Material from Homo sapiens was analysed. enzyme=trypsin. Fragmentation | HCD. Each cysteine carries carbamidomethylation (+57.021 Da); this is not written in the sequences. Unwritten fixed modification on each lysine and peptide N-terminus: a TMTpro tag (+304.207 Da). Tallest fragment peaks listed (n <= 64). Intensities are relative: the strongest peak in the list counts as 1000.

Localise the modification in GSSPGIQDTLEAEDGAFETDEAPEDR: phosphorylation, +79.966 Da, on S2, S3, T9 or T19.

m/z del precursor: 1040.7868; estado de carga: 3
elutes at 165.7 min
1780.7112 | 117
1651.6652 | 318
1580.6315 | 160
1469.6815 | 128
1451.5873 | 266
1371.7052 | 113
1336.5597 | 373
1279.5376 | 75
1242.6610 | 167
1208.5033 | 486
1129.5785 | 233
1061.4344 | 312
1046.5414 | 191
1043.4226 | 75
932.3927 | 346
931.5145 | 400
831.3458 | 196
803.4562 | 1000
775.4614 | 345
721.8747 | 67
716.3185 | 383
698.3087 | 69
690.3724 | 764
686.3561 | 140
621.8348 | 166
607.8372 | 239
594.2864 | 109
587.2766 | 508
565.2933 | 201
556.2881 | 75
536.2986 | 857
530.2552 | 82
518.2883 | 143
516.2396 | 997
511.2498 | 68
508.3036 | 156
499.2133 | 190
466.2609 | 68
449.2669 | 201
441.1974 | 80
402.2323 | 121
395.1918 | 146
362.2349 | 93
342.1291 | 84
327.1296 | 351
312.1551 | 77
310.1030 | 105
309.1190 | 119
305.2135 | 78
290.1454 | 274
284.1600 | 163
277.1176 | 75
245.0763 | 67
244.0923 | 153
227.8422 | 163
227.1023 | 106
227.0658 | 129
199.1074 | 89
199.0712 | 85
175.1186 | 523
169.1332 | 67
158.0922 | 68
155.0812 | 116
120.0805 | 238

The location is T9: GSSPGIQDT[Phospho]LEAEDGAFETDEAPEDR. The observation of b3 at 536.2986, b5 at 690.3724 and b6 at 803.4562 is consistent with T9 and inconsistent with S3. The signal assigned to b3 at 536.2986, b5 at 690.3724 and b6 at 803.4562 is compatible with T9 and not with S2. Take y8 at 932.3927, y10 at 1208.5033 and y15 at 1651.6652: this evidence fits T9 and not T19.

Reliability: firm, 99%
Peak labels:
ion	m/z
F immonium	120.08
internal-PG	155.08
y1-NH3	158.09
y1	175.12
internal-PE-CO	199.11
internal-ED-H2O	227.07
internal-PE	227.10
internal-QD	244.09
internal-ED	245.08
internal-FE	277.12
y2	290.15
whole tag	305.21
internal-PED	342.13
b1	362.23
b2	449.27
y4-NH3	499.21
a3	508.30
internal-PGIQD	511.25
y4	516.24
b3-H2O	518.29
b3	536.30
y5	587.28
b5	690.37
y6-H2O	698.31
y6	716.32
a6	775.46
b6	803.46
y7	831.35
b7	931.51
y8	932.39
y9-H2O	1043.42
b8	1046.54
y9	1061.43
b9-H3PO4	1129.58
y10	1208.50
b10-H3PO4	1242.66
y11	1279.54
y12	1336.56
b11-H3PO4	1371.71
y13	1451.59
b11	1469.68
y14	1580.63
y15	1651.67
y16	1780.71